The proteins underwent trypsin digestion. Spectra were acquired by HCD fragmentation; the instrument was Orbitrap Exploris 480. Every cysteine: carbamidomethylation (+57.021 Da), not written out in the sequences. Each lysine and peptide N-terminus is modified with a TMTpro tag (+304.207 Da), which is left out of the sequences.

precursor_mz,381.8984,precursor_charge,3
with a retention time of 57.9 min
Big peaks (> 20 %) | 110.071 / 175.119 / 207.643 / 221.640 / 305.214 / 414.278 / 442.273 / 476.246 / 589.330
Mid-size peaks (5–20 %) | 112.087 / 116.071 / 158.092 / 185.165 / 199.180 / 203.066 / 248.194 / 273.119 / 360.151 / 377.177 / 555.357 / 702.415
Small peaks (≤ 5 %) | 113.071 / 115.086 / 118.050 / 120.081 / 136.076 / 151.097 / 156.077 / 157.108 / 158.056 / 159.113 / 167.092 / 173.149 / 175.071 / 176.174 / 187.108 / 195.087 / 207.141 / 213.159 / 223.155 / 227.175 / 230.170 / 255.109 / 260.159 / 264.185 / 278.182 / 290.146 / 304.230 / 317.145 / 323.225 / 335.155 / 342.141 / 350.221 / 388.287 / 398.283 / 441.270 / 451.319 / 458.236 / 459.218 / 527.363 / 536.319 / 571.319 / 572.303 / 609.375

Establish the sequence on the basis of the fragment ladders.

The precursor appears at m/z 381.8984 with charge 3+; its neutral mass is 1142.673 Da.

y-ion ladder, read starting at the C-terminus, from H2O plus a proton (19.018):
y1 175.119: +156.101 = R
y2 290.146: +115.027 = D
y3 377.177: +87.031 = S
y4 476.246: +99.069 = V
y5 589.330: +113.084 = L/I
y6 702.415: +113.085 = L/I
Last y ion to MH+: 441.27 = H with the terminal +304.21

b series (read from the N-terminus; start 1.007, a proton):
b1 442.273: +441.266 = H with the terminal +304.21
b2 555.357: +113.084 = L/I

The matched peptide is HILVSDR, calculated mass 1142.673 Da. The mass differences alone cannot distinguish L from I.

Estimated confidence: 99%
Annotated peaks:
Imm-H	110.071
Imm-R-NH3	112.087
y_1-H2O	157.108
y_1-NH3	158.092
internal-VS-CO	159.113
internal-SD-CO	175.071
y_1	175.119
internal-LV-CO	185.165
internal-VS	187.108
internal-IL-CO	199.180
internal-SD	203.066
internal-LV	213.159
b_1^2	221.640
internal-IL	227.175
y_2-NH3	273.119
b_2^2	278.182
y_2	290.146
tag ion	305.214
y_3-NH3	360.151
y_3	377.177
a_1	414.278
b_1	442.273
y_4-H2O	458.236
y_4-NH3	459.218
y_4	476.246
a_2	527.363
b_2	555.357
y_5-H2O	571.319
y_5-NH3	572.303
y_5	589.330
y_6	702.415